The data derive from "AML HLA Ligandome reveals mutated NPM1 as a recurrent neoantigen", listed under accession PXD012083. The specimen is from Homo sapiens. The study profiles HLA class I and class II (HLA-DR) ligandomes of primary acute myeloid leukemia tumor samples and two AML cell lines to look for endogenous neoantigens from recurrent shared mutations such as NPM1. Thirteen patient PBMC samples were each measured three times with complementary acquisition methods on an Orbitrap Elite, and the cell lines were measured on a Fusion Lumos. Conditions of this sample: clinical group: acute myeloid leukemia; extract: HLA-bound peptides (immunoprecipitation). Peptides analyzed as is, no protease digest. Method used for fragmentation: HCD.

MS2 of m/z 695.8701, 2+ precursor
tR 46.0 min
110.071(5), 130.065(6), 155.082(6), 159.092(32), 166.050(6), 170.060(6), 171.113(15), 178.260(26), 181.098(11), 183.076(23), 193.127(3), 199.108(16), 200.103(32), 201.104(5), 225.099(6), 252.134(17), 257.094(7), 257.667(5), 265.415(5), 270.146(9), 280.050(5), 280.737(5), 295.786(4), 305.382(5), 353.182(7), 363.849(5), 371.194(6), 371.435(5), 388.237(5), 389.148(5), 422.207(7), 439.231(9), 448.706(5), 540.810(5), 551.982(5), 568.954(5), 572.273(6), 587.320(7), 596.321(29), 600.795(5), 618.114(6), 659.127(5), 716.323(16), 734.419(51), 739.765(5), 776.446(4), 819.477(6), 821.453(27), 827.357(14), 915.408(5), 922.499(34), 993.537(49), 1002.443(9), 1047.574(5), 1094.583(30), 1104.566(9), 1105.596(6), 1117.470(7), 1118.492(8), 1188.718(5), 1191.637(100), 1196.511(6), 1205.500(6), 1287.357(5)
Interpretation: AQPTATSPVVYTR
Est. probability: 99%
Modified residues: none
Formula: C61H99N17O20
Precursor error: +0.3 ppm
Share of listed intensity explained: 59%
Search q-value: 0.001
Organism: Homo sapiens
Neutral mass: 1389.726 Da
Ion assignments:
171.113  internal-PT-CO
181.098  internal-PT-H2O
183.076  b2-NH3
199.108  internal-PT
200.103  b2
252.134  internal-PTA-H2O
270.146  internal-PTA
371.194  internal-PTAT
422.207  y3-NH3
439.231  y3
587.320  y11-H2O++
596.321  y11++
734.419  y6
821.453  y7
922.499  y8
993.537  y9
1094.583  y10
1191.637  y11